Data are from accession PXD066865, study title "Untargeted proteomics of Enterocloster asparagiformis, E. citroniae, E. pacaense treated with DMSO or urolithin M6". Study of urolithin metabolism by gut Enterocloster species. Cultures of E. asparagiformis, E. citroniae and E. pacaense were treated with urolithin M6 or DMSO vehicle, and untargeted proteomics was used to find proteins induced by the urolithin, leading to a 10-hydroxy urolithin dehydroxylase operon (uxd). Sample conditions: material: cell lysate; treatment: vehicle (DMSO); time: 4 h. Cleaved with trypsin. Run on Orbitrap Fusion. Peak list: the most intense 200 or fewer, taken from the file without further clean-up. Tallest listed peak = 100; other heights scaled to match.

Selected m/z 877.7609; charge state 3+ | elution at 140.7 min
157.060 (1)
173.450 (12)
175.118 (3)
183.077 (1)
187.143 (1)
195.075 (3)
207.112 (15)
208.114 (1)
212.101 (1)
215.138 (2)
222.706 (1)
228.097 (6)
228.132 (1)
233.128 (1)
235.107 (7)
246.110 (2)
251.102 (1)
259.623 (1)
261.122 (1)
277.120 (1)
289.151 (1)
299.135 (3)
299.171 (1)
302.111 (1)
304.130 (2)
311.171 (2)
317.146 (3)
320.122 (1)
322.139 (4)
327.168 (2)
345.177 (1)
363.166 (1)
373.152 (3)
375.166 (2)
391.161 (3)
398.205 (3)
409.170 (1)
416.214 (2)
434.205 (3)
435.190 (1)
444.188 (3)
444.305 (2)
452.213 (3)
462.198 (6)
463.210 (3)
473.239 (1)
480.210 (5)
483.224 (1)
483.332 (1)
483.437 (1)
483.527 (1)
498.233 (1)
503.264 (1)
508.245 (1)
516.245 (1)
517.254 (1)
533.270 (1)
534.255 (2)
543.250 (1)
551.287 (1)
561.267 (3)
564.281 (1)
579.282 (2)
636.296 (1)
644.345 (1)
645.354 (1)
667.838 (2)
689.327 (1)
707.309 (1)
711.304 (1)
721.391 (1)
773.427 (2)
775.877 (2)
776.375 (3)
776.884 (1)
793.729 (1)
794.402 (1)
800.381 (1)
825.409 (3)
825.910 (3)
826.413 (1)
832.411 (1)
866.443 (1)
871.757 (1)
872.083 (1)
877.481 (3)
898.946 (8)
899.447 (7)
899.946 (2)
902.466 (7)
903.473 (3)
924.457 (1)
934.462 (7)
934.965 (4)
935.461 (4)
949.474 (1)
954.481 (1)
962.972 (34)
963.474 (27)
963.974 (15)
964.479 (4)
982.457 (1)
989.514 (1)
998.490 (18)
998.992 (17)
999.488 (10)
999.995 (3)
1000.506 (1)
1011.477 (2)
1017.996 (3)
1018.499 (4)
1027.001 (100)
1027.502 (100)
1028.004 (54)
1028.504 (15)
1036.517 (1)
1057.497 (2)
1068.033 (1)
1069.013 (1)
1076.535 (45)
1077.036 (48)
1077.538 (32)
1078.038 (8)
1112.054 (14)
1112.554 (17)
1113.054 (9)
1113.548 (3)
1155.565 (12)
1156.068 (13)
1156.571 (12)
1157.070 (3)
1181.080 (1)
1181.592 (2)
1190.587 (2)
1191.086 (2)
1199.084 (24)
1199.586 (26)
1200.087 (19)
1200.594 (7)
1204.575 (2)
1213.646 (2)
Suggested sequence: AYSSAVGAGAFVSELFGDEAEELRR (0.99)
Molecular formula: C115H175N31O40 | Calculated mass: 2630.2613 Da | Error: -0.1 ppm | From protein: Adenylosuccinate synthase (purA, C0D107) | Protein positions: 266-290 | Order not fixed by the main ion series: A1-Y2, S13-E14, L15-D18, A20-E22, L23-R24
Interpreted peaks: 175.118 [y1], 207.112 [a2], 208.114 [a2 isotope], 228.097 [int(SSA-H2O)], 228.132 [int(AVG)], 235.107 [b2], 246.110 [int(SSA)], 251.102 [int(YS)], 299.171 [int(AVGA)], 304.130 [b3-H2O], 320.122 [int(FGD)], 322.139 [b3], 345.177 [int(SSAV)], 391.161 [b4-H2O], 409.170 [b4], 444.305 [y3], 452.213 [a5], 462.198 [b5-H2O], 480.210 [b5], 561.267 [b6-H2O], 579.282 [b6], 636.296 [b7], 667.838 [y11^2+], 689.327 [b8-H2O], 773.427 [y6], 775.877 [y13^2+], 776.375 [y13^2+ isotope], 776.884 [y13^2+ 2nd isotope], 825.409 [y14^2+], 825.910 [y14^2+ isotope], 826.413 [y14^2+ 2nd isotope], 871.757 [prec-H2O^3+], 872.083 [prec-H2O^3+ isotope], 898.946 [y15^2+], 899.447 [y15^2+ isotope], 899.946 [y15^2+ 2nd isotope], 902.466 [y7], 903.473 [y7 isotope], 934.462 [y16^2+], 934.965 [y16^2+ isotope], 935.461 [y16^2+ 2nd isotope], 962.972 [y17^2+], 963.474 [y17^2+ isotope], 963.974 [y17^2+ 2nd isotope], 964.479 [y17^2+ 3rd isotope], 982.457 [b11], 998.490 [y18^2+], 998.992 [y18^2+ isotope], 999.488 [y18^2+ 2nd isotope], 999.995 [y18^2+ 3rd isotope], 1017.996 [y19-H2O^2+], 1018.499 [y19-H2O^2+ isotope], 1027.001 [y19^2+], 1027.502 [y19^2+ isotope], 1028.004 [y19^2+ 2nd isotope], 1028.504 [y19^2+ 3rd isotope], 1057.497 [y9-NH3], 1076.535 [y20^2+], 1077.036 [y20^2+ isotope], 1077.538 [y20^2+ 2nd isotope], 1078.038 [y20^2+ 3rd isotope], 1112.054 [y21^2+], 1112.554 [y21^2+ isotope], 1113.054 [y21^2+ 2nd isotope], 1113.548 [y21^2+ 3rd isotope], 1155.565 [y22^2+], 1156.068 [y22^2+ isotope], 1156.571 [y22^2+ 2nd isotope], 1157.070 [y22^2+ 3rd isotope], 1199.084 [y23^2+], 1199.586 [y23^2+ isotope], 1200.087 [y23^2+ 2nd isotope], 1200.594 [y23^2+ 3rd isotope]